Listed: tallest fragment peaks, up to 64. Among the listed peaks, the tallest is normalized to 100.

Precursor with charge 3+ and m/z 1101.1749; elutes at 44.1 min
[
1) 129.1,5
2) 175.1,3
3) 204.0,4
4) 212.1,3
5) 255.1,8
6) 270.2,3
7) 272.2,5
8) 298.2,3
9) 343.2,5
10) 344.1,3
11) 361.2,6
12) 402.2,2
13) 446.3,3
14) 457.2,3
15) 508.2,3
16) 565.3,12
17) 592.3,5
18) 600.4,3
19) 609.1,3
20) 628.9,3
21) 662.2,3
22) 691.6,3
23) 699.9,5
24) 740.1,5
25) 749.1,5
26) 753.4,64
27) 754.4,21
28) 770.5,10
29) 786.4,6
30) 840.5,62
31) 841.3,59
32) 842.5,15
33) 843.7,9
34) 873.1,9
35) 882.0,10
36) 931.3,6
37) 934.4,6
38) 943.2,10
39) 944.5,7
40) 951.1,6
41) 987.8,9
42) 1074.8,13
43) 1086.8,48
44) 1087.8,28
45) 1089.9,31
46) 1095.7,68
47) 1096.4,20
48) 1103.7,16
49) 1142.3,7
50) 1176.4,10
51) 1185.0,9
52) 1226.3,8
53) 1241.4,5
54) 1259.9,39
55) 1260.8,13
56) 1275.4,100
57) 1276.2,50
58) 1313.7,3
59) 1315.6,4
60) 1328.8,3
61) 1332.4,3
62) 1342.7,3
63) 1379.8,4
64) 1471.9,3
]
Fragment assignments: y1 175.1; y2 272.2; y8 934.4; y11 1241.4; y12 1328.8; y14^2 770.5; y20^2 1086.8; y23^2 1275.4; y25^3 943.2; b3 361.2; b7 753.4; b10^2 565.3; b12 1313.7; b16^2 882.0; b18^2 987.8; b22^2 1185.0; y2-NH3 255.1; b5-H2O 457.2; b16-H2O^2 873.1; b7+i 754.4
Best hit: GFRGGYDGYRPSFSNTPNSGYSQSQFTAPR (fairly confident, 90%)
Calculated monoisotopic mass: 3300.4973 Da | Precursor mass error: +1.7 ppm | Intensity explained: 38% | Bonds covered: 11 of 29 | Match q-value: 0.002 | From protein: Caprin-1 (Caprin1, Q60865) | Protein's organism: Mus musculus | Neutral mass: 3300.503 Da | Specificity: one end was not made by the enzyme

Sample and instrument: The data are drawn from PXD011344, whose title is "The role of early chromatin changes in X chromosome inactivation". The sample was taken from Mus musculus. The sample: strain: TX1072 female embryonic stem cell line or derived clone; material: embryonic stem cell nuclear extract; extract: anti-FLAG immunoprecipitation, on-bead digest. Digestion was done with trypsin. Fragment spectra were generated by HCD and measured on Orbitrap Fusion. Fragment masses are of low resolution, good to about 0.5 m/z.